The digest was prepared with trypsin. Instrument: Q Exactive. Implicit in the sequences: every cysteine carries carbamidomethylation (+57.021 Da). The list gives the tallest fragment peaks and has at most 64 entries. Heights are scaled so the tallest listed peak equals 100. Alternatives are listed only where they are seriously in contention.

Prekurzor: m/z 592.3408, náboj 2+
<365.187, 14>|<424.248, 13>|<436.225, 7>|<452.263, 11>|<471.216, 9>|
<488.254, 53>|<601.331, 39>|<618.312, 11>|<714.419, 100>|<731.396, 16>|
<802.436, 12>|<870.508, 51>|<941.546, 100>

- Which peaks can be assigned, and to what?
  y_4 (488.254), y_5 (601.331), y_6 (714.419), y_8 (870.508), y_9 (941.546)

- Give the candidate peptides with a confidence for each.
  EIAGVIIPSER
Estimated confidence: almost certain, 99%

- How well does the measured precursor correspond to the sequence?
  The m/z calculates to 592.3377, so the error is +5.2 ppm.

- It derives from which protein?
  Ribosomal RNA small subunit methyltransferase G (At2g45990, A0A178W200), residues 172 to 182.

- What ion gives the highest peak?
  The ion y_6 gives the peak at m/z 714.419; it corresponds to the last 6 residues (IIPSER), charge 1+.

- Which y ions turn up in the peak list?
  y4, y5, y6, y8 and y9.